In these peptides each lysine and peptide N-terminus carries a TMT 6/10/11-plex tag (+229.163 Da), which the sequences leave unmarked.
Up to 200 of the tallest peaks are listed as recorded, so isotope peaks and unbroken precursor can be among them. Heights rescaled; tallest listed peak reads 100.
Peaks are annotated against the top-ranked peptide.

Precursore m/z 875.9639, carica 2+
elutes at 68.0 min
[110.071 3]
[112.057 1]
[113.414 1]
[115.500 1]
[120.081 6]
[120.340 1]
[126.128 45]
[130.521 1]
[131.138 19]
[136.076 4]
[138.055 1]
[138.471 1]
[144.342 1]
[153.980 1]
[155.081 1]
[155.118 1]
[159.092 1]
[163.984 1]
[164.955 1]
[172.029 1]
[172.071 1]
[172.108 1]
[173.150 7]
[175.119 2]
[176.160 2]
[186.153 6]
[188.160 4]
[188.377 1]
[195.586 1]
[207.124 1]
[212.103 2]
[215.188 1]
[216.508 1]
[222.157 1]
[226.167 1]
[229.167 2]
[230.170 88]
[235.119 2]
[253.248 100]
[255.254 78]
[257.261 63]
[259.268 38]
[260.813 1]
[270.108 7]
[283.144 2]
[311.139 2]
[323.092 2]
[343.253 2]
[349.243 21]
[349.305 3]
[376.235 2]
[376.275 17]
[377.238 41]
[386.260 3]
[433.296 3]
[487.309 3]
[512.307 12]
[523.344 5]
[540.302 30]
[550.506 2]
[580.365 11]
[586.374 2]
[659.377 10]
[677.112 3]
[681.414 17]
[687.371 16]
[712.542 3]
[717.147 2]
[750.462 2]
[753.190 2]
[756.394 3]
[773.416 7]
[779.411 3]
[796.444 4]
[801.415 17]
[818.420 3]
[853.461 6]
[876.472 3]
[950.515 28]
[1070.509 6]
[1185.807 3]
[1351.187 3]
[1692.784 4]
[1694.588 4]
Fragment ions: [(120.081, "Imm-F"), (126.128, "tag reporter"), (131.138, "tag reporter"), (136.076, "Imm-Y"), (230.170, "intact tag"), (270.108, "internal PGD"), (349.243, "a1+"), (376.275, "y1+"), (377.238, "b1+"), (512.307, "a2+"), (523.344, "y2+"), (540.302, "b2+"), (580.365, "y3+"), (659.377, "a3+"), (681.414, "y4+"), (687.371, "b3+"), (773.416, "a4+"), (779.411, "y5-NH3+"), (796.444, "y5+"), (801.415, "b4+"), (853.461, "y6+"), (950.515, "y7+"), (1070.509, "b7+")]
Leading candidate: FYFNPGDTGFK, probability 0.99
Calculated mass: 1749.9132 Da
Precursor mass error: +0.0 ppm
Matched intensity: 51%
Cleavages seen: 10 of 10
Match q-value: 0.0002
From protein: N-carbamoylputrescine amidase (KIW84_057219, A0A9D4X2J8)
Organism: Pisum sativum
Observed mass: 1749.913 Da
Residues whose order the peaks leave open: none

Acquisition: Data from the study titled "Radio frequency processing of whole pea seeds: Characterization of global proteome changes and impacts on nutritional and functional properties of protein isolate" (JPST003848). The sample was obtained from Lathyrus oleraceus subsp. oleraceus. Sample details: material: seed protein isolate. Protein cleavage by trypsin. MS/MS acquired on Q Exactive.